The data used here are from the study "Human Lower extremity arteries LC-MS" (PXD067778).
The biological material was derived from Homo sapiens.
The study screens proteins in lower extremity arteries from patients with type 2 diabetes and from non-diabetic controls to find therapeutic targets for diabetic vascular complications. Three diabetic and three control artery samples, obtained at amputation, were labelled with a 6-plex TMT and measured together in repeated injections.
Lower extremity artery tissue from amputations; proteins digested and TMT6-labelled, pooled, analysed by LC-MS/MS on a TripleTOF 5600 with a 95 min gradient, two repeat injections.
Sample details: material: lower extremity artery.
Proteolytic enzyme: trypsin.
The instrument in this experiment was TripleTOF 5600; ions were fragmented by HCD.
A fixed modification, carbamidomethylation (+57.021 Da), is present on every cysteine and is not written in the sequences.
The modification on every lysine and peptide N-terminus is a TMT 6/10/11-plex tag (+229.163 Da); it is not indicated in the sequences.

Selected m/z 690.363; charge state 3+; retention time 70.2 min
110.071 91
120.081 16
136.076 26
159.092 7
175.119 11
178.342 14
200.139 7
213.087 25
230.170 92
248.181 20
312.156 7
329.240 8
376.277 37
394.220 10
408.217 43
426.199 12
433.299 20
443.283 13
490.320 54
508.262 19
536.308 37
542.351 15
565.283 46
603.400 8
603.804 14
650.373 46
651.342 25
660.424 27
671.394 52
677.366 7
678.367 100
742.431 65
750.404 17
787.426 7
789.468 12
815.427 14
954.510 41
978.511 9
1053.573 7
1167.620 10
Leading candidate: YDGIHYLDIVDCK
Confidence: very high
Mods: only the fixed ones
Elemental formula: C88[13C]8H147N19[15N]2O27S
Theoretical neutral mass: 2068.0705 Da
Matched intensity: 55%
Species: Homo sapiens
Peak labels:
110.071 91 immonium H
120.081 16 ?
136.076 26 immonium Y
159.092 7 ?
175.119 11 ?
178.342 14 ?
200.139 7 ?
213.087 25 ?
230.170 92 intact tag
248.181 20 ?
312.156 7 ?
329.240 8 ?
376.277 37 y1
394.220 10 ?
408.217 43 b5²⁺
426.199 12 ?
433.299 20 ?
443.283 13 ?
490.320 54 ?
508.262 19 b2
536.308 37 y2
542.351 15 ?
565.283 46 b3
603.400 8 ?
603.804 14 b8²⁺
650.373 46 a4
651.342 25 ?
660.424 27 ?
671.394 52 ?
677.366 7 ?
678.367 100 b4
742.431 65 ?
750.404 17 y4
787.426 7 a5
789.468 12 ?
815.427 14 b5
954.510 41 ?
978.511 9 y6
1053.573 7 ?
1167.620 10 ?
Likely co-fragmented peptide: VNVEAPDVNLEGLGGK [z=3] - y2 433.299, b2 443.283, y3 490.320, b3 542.351, y5 660.424, b4 671.394, b5 742.431, y6 789.468, b7 954.510, b8 1053.573, b9 1167.620